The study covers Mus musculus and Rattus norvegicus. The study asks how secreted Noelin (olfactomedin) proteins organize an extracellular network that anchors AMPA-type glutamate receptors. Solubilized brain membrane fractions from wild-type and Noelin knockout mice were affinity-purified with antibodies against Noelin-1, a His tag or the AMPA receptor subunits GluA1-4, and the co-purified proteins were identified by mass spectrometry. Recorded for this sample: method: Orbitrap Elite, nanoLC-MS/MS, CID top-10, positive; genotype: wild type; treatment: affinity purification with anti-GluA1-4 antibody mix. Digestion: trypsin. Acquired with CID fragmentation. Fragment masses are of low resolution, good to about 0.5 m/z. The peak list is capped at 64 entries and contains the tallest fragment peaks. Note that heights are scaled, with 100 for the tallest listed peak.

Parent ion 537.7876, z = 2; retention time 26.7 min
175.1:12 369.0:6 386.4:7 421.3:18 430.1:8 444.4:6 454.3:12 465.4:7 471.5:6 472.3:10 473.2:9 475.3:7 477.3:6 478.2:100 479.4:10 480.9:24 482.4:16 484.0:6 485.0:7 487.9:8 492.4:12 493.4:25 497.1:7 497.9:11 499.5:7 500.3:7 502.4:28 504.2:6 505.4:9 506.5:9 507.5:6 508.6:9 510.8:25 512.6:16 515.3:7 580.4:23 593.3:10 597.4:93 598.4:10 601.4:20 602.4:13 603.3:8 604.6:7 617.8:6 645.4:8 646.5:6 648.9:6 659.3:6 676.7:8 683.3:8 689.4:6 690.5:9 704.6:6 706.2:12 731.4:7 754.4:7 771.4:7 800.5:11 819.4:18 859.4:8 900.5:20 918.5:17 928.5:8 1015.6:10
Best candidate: RVILDC[+71.0371]ER, 0.90
Modifications: propionamide on C6 | Theoretical neutral mass: 1073.5652 Da | Matched intensity: 44% | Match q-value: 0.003 | Order not fixed by the main ion series: none
Assignments:
y1: 175.1
b4-NH3: 465.4
y3: 478.2
y3 M+1: 479.4
b4: 482.4
b5-NH3: 580.4
y4: 593.3
b5: 597.4
b5 M+1: 598.4
y5-NH3: 689.4
y5: 706.2
b6-NH3: 754.4
b6: 771.4
y6: 819.4
b7: 900.5
y7: 918.5